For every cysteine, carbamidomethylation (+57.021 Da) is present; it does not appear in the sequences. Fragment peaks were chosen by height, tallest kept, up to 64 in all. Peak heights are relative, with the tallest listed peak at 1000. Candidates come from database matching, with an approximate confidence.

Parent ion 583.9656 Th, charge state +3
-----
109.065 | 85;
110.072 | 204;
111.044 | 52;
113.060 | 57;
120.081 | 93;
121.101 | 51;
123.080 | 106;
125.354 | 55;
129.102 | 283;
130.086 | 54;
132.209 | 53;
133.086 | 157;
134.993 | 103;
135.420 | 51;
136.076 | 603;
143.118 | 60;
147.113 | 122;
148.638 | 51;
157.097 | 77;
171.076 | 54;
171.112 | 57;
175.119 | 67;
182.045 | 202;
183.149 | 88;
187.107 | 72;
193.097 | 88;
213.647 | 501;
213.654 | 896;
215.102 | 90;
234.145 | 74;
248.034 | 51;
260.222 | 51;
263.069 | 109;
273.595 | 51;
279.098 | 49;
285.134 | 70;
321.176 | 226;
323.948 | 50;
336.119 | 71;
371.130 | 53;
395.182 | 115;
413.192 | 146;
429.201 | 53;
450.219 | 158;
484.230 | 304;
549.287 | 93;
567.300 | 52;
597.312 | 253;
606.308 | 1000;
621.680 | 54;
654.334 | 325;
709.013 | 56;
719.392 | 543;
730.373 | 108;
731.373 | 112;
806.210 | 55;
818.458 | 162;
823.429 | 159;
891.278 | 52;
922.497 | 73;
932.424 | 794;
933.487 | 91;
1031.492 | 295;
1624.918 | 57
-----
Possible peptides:
1. HFQALGYDVLGVESSK (99%)
Elemental formula: C79H120N20O25; Explained intensity: 63%; Bond coverage: 14 of 15; Observed mass: 1748.875 Da; Order not shown by the fragments: H1-F2
Marked peaks: y1+ at 147.113, y2+ at 234.145, y3+ at 321.176, y4+ at 450.219, y5+ at 549.287, y6+ at 606.308, y7+ at 719.392, y8+ at 818.458, y9+ at 933.487, b2+ at 285.134, b3+ at 413.192, b4+ at 484.230, b5+ at 597.312, b6+ at 654.334, b8+ at 932.424, b9+ at 1031.492, y1-H2O+ at 129.102, y1-NH3+ at 130.086, y2-NH3++ at 109.065, b3-H2O+ at 395.182, internal LG-CO at 143.118, internal GV at 157.097, internal LG at 171.112, internal DV-CO at 187.107, internal DV at 215.102, internal YD at 279.098, internal GYD at 336.119, imm(H) at 110.072, imm(F) at 120.081, imm(Y) at 136.076

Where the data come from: Species: Synechocystis sp. PCC 6803. Experimental condition: strain: PCC 6803; material: cells; genotype: wild type with plasmid pVZ322S expressing Chr1_116115-3xFLAG; treatment: bait: Chr1_116115-3xFLAG; time: 24 h after rhamnose induction; medium: CD medium (high-density cultivation); extract: anti-FLAG co-immunoprecipitation eluate. The sample was digested using trypsin. MS/MS acquired on Q Exactive HF. These are deconvoluted peaks, so an ion of higher charge, the precursor included, can appear at its 1+ m/z.